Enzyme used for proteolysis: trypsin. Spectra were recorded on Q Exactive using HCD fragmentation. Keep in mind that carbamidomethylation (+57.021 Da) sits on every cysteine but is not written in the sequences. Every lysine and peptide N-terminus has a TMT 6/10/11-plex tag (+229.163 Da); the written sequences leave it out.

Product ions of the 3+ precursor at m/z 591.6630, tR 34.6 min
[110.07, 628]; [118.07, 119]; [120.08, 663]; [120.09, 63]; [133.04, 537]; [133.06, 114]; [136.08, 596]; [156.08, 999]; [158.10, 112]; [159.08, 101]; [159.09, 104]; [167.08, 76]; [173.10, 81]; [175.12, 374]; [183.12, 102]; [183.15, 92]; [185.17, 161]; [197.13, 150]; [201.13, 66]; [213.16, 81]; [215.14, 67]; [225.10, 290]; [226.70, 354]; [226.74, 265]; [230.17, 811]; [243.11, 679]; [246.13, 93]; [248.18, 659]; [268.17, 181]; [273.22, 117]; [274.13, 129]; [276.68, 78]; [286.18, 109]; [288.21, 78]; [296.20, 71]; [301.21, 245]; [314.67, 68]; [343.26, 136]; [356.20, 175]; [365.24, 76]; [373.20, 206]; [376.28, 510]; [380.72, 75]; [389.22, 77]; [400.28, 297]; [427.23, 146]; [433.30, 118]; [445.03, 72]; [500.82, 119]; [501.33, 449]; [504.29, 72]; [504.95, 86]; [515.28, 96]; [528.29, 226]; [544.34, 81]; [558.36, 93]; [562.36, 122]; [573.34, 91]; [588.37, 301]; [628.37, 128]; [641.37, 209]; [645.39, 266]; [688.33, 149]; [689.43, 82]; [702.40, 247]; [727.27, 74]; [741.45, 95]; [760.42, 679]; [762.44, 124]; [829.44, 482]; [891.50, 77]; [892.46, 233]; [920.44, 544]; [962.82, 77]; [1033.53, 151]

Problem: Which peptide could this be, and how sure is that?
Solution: AVTSGDCLVITALSH (confidence 99%)

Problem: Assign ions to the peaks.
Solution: 110.07 is imm(H), 133.04 is imm(C(cam)), 156.08 is y1, 225.10 is y2-18, 230.17 is whole tag, 243.11 is y2, 268.17 is internal ITA-18, 273.22 is a1, 286.18 is internal ITA, 301.21 is b1, 356.20 is y3, 373.20 is internal CLV, 400.28 is b2, 427.23 is y4, 501.33 is b3, 528.29 is y5, 588.37 is b4, 641.37 is y6, 645.39 is b5, 760.42 is b6, 892.46 is a7, 920.44 is b7, 1033.53 is b8

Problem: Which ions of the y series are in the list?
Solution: y1, y2, y3, y4, y5 and y6.

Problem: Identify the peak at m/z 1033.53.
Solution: Identity of m/z 1033.53: b8 - the first 8 residues (AVTSGDCL), charge 1+.

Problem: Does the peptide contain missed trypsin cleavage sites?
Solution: None present.